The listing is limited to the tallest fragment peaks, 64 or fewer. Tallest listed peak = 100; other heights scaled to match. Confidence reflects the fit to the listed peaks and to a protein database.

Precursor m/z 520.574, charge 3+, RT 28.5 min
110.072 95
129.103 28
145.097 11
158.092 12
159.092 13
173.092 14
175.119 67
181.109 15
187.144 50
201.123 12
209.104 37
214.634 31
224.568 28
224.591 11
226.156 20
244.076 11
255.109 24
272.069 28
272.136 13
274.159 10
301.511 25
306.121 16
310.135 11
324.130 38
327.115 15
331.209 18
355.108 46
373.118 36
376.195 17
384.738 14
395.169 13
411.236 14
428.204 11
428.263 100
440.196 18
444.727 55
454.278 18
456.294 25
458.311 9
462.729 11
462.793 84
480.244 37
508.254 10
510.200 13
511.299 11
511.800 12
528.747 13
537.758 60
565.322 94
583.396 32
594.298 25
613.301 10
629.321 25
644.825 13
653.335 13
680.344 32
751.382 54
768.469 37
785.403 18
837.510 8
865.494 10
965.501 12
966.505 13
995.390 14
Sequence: C[Pyro-carbamidomethyl]GATLDAHADHPGVR [moderate]
Ions assigned:
y1	175.12
y3	331.21
y4	428.26
y4 2+	214.63
y5	565.32
y6	680.34
y7	751.38
y7 2+	376.20
y8 2+	444.73
y9 2+	480.24
y10 2+	537.76
y11 2+	594.30
y12 2+	644.83
b3	272.07
b4	373.12
b10	995.39
y1-NH3	158.09
y4-NH3	411.24
y10-H2O 2+	528.75
b4-H2O	355.11
a3	244.08
internal AT-CO	145.10
internal AT	173.09
internal AH-CO	181.11
internal AH	209.10
internal DAH	324.13
internal DAHA	395.17
immonium H	110.07

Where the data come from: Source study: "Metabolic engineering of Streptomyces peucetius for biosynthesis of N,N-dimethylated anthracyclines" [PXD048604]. The sample comes from Streptomyces peucetius subsp. caesius. Protease for the digest: trypsin. The fragmentation method was HCD, and the measurements were made on Q Exactive HF.